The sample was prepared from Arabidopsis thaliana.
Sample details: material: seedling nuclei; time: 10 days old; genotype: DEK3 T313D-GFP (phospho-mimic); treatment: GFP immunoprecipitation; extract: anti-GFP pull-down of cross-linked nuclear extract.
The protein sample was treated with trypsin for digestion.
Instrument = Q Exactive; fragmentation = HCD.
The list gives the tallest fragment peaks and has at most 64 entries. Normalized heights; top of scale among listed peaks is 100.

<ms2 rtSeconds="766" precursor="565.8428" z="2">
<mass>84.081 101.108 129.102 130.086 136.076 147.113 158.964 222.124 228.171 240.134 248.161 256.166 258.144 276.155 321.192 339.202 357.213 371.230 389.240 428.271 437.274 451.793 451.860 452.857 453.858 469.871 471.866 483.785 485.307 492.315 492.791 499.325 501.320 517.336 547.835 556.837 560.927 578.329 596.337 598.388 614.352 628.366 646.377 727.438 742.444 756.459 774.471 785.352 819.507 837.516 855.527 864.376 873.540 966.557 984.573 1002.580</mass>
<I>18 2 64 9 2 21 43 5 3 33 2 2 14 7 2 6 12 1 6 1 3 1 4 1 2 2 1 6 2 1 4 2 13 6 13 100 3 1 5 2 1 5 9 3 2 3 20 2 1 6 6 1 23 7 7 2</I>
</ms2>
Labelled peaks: 556.837 is precursor-H2O++ | 129.102 is y1-H2O | 240.134 is b2-H2O | 873.540 is y7 | 147.113 is y1 | 774.471 is y6 | 84.081 is K-NH3 immonium | 258.144 is b2 | 501.320 is y8++ | 357.213 is b3 | 130.086 is y1-NH3 | 646.377 is y5 | 276.155 is y2 | 984.573 is b8 | 966.557 is b8-H2O | 483.785 is b8-H2O++ | 855.527 is b7 | 517.336 is y4 | 339.202 is b3-H2O | 389.240 is y3 | 837.516 is b7-H2O | 628.366 is y5-H2O | 596.337 is b5-H2O | 492.791 is b8++ | 437.274 is y7++ | 756.459 is y6-H2O | 228.171 is internal KV | 499.325 is y4-H2O | 485.307 is b4 | 101.108 is K immonium | 742.444 is b6 | 492.315 is y8-H2O++ | 428.271 is b7++ | 614.352 is b5 | 371.230 is y3-H2O
First choice: EKVKEKLEK
Confidence: confident
Molecular formula: C50H91N13O16; Mass error: +0.3 ppm; Share of listed intensity explained: 81%; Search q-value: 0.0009